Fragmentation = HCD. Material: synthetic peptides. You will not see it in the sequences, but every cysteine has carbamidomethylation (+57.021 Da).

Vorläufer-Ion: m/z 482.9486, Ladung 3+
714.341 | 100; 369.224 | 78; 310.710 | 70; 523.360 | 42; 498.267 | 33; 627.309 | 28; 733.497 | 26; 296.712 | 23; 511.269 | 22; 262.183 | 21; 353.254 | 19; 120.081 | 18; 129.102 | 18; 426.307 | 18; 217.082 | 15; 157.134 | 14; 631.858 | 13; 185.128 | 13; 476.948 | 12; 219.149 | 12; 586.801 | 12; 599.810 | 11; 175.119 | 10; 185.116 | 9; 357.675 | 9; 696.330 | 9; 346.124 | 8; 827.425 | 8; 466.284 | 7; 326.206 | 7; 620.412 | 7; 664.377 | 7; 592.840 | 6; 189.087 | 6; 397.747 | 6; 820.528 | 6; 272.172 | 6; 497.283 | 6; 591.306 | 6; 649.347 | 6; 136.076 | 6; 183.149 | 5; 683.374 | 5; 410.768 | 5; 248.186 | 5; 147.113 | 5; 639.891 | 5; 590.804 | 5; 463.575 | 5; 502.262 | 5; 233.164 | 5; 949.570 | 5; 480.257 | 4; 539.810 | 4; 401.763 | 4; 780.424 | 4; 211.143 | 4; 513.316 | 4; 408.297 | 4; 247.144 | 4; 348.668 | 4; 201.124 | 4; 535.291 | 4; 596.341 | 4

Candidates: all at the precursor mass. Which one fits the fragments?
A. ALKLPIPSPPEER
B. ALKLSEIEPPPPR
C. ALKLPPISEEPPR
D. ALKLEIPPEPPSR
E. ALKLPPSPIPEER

Candidate C, ALKLPPISEEPPR. Matched b and y ions by option: 13 for A, 10 for B, 22 for C, 5 for D and 10 for E.

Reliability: very strong
Fragment ions:
- y1+, 175.119
- y2+, 272.172
- y3+, 369.224
- y3++, 185.116
- y4+, 498.267
- y5+, 627.309
- y6+, 714.341
- y6++, 357.675
- y7+, 827.425
- y9++, 511.269
- y11++, 631.858
- b2+, 185.128
- b4+, 426.307
- b5+, 523.360
- b5++, 262.183
- b6+, 620.412
- b6++, 310.710
- b7+, 733.497
- b8+, 820.528
- b8++, 410.768
- b9+, 949.570
- b10++, 539.810
- y4-H2O+, 480.257
- y6-H2O+, 696.330
- y6-H2O++, 348.668
- y9-H2O++, 502.262
- b4-H2O+, 408.297
- b8-H2O++, 401.763
- b9-H2O++, 466.284
- a2+, 157.134
- prec-H2O+++, 476.948
- int LP-CO, 183.149
- int SE-CO, 189.087
- int IS, 201.124
- int LP, 211.143
- int SE, 217.082
- int SEE, 346.124